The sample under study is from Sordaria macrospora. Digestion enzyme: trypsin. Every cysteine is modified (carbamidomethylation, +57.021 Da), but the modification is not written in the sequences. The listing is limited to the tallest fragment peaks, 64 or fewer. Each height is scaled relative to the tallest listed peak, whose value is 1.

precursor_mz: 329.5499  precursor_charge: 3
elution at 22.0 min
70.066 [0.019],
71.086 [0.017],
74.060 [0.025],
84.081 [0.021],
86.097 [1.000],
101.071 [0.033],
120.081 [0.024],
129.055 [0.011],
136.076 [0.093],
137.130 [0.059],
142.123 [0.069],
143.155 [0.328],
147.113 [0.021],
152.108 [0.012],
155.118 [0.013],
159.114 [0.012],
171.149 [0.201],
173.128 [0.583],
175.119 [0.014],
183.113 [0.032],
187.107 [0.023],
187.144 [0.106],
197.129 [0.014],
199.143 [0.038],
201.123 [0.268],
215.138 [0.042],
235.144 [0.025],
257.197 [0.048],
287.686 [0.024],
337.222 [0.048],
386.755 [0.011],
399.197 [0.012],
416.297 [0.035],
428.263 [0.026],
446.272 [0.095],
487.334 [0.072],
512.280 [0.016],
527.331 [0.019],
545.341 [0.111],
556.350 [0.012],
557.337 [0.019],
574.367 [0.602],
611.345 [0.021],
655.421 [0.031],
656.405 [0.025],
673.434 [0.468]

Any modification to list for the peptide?
The answer is no.

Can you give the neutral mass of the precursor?
Neutral mass = 3 × (m/z − 1.00728) = 985.628 Da.

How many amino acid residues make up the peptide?
9 amino acid residues.

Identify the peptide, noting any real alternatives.
#1 ITVVSALRK, 0.99

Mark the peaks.
L/I immonium = 86.097, y5 = 574.367, int. TV-CO = 173.128, y6 = 673.434, int. TV = 201.123, int. VV-CO = 171.149, a2 = 187.144, y4 = 487.334, y6 2+ = 337.222, b2 = 215.138, int. VV = 199.143, y3 = 416.297, int. TV-H2O = 183.113, y6-H2O = 655.421, int. SALR = 428.263, y1 2+ = 74.060, y6-NH3 = 656.405, y5 2+ = 287.686, int. VS = 187.107, y1 = 147.113, K-NH3 immonium = 84.081, y5-NH3 = 557.337, b2-H2O = 197.129, int. VS-CO = 159.114, y5-H2O = 556.350, y7 2+ = 386.755

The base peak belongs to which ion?
The annotation at m/z 86.097 is L/I immonium, which stands for the immonium ion of leucine or isoleucine.

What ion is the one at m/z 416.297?
The peak at m/z 416.297 is y3: the last 3 residues (LRK), charge 1+.

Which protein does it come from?
Probable alpha/beta-glucosidase agdC (SMACR_08332, A0A8S8ZNX0), residues 889 to 897.